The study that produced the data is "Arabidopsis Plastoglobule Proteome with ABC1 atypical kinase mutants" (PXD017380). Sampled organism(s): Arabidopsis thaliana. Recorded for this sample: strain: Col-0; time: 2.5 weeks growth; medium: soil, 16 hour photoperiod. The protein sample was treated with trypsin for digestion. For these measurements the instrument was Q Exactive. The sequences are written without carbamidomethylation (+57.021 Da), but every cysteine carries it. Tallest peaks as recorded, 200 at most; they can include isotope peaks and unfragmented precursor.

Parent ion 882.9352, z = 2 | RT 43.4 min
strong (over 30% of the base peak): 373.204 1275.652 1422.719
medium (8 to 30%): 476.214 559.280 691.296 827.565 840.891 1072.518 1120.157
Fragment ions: y3 at 373.204; y4 at 559.280; y10 at 1275.652; y11 at 1422.719; DVFN internal at 476.214
Plausible peptides:
1. QDVFNDFVQLWPEK [90%]
Precursor error: +2.2 ppm | Bonds covered: 4 of 13 | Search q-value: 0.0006 | Precursor neutral mass: 1763.856 Da | Residues whose order the peaks leave open: Q1-V3, N5-L10, P12-K14